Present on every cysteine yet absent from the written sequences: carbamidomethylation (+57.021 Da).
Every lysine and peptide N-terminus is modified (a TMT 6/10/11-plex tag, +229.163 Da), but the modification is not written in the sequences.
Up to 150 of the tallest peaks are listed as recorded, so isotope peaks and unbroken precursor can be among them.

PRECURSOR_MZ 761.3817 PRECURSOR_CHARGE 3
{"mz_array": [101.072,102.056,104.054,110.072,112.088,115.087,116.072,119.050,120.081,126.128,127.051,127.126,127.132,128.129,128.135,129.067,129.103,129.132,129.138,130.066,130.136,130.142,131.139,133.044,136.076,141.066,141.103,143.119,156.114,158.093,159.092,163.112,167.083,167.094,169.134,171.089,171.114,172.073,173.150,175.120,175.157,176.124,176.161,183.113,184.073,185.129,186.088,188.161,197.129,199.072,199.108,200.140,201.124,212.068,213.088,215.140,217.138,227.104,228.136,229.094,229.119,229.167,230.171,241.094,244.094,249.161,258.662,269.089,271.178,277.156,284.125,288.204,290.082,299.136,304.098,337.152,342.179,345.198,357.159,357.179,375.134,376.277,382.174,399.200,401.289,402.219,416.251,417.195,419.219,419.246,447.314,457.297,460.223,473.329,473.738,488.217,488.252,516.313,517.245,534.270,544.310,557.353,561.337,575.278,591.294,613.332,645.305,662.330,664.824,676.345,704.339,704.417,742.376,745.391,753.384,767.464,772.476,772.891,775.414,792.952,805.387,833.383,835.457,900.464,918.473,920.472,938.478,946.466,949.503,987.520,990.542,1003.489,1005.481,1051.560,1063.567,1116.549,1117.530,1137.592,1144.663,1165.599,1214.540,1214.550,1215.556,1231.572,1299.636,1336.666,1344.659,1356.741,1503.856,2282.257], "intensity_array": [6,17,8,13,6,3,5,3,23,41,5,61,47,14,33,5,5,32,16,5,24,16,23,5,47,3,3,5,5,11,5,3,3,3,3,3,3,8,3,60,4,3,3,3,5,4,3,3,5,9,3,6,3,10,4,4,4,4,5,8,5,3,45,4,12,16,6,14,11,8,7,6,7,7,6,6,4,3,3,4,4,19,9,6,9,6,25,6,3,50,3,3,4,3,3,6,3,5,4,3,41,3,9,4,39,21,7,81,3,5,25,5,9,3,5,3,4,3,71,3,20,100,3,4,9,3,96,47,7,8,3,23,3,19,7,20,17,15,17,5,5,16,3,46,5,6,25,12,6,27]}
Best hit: WQCELGNNLYIAGDMLR
Assignment confidence: near certain
Modifications: only the fixed ones; Chemical formula: C97[13C]4H157N26[15N]O29S2; Error: +2.0 ppm; Explained intensity: 74%; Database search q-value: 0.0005; Protein match: Hypothetical membrane associated protein (H16_A2637, Q0K8F2); Taxon: Cupriavidus necator; Observed mass: 2281.123 Da; Residues the ladder does not order: none
Interpreted peaks: y1 175.120; y2 288.204; y3 419.246; y4 534.270; y5 591.294; y6 662.330; y7 775.414; y8 938.478; y9 1051.560; y10 1165.599; y12 1336.666; b1 416.251; b2 544.310; b3 704.339; b4 833.383; b5 946.466; b6 1003.489; b7 1117.530; b8 1231.572; b9 1344.659; y1-NH3 158.093; y2-NH3 271.178; y3-NH3 402.219; y4-NH3 517.245; y6-NH3 645.305; y8-H2O 920.472; b8-NH3 1214.550; a2 516.313; a3 676.345; a4 805.387; a5 918.473; AG internal 129.067; LG-CO internal 143.119; LG internal 171.114; GN internal 172.073; IA internal 185.129; NL-CO internal 200.140; NL internal 228.136; NN internal 229.094; AGD internal 244.094; LY-CO internal 249.161; LY internal 277.156; CE internal 290.082; GDM internal 304.098; NNL internal 342.179; IAGD internal 357.179; AGDM internal 375.134; LGNN internal 399.200; Imm-Q 101.072; Imm-E 102.056; Imm-M 104.054; Imm-R-NH3 112.088; Imm-C(cam) 133.044; Imm-Y 136.076; Imm-W 159.092; tag ion 230.171; reporter ion 126.128; reporter ion 127.126; reporter ion 127.132; reporter ion 128.129; reporter ion 128.135; reporter ion 129.132; reporter ion 129.138; reporter ion 130.136; reporter ion 130.142; reporter ion 131.139; y1 iso1 176.124; b8-NH3 iso1 1215.556

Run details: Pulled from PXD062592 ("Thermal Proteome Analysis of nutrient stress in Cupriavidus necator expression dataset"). Origin (species): Cupriavidus necator H16. Conditions of this sample: strain: H16; material: cells. Digest: trypsin. What were the spectra measured on? Q Exactive. Processing: isotope clusters collapsed and converted to charge 1; other peaks left as measured.